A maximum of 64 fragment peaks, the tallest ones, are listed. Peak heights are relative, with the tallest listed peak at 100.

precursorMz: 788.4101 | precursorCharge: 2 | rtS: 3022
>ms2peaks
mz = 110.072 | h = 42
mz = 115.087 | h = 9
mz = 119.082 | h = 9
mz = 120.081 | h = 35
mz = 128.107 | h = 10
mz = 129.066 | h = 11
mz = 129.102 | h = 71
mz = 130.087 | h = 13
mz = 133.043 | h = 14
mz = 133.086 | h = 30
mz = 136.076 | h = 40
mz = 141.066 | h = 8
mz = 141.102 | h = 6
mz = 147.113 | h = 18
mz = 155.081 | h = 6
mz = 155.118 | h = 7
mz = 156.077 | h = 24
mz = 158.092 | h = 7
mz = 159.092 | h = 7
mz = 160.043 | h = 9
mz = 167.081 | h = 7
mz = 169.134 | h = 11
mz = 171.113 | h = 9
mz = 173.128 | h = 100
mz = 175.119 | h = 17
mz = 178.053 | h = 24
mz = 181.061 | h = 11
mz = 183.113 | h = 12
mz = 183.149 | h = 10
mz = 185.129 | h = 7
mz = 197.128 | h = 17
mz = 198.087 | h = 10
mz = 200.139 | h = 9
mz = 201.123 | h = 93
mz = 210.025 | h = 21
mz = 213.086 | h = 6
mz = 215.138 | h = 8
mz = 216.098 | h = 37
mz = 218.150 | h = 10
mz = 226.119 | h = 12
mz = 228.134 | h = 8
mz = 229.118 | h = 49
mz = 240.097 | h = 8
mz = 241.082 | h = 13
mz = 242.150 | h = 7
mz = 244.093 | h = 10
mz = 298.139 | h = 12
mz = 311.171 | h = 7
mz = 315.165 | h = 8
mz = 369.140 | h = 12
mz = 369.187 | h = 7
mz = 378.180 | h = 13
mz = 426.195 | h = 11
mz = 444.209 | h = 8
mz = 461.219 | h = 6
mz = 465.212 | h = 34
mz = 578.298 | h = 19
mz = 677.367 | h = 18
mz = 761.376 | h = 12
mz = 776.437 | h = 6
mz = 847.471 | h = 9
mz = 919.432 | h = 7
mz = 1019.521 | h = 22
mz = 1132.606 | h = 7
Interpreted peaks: 147.11 = y1 +K, 218.15 = y2 +A, 378.18 = y3 +C[Carbamidomethyl], 465.21 = y4 +S, 578.30 = y5 +I, 677.37 = y6 +V, 776.44 = y7 +V, 847.47 = y8 +A, 1019.52 = y10 +GD, 1132.61 = y11 +I, 229.12 = b2 +DL, 444.21 = b4 +SQ, 129.10 = y1-H2O, 130.09 = y1-NH3, 200.14 = y2-H2O, 298.14 = b3-H2O, 426.20 = b4-H2O, 201.12 = a2, 244.09 = internal GDA, 133.04 = Imm-C(cam)
First choice: DLSQIGDAVVISC[Carbamidomethyl]AK
Match confidence: confident
Other contenders: nothing close
Molecular formula: C66H114N18O24S
Calculated monoisotopic mass: 1574.7974 Da
Intensity explained: 40%
Bond coverage: 11 of 14
Order taken from the database: D1-L2, S3-Q4, G6-D7

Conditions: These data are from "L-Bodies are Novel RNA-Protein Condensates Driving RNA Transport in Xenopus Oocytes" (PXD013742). The sample was prepared from Xenopus laevis. Recorded for this sample: material: oocyte lysate, cross-linked, size-exclusion void-volume fractions; time: stage II oocyte. Proteins were cut into peptides with trypsin. What were the spectra measured on? Q Exactive.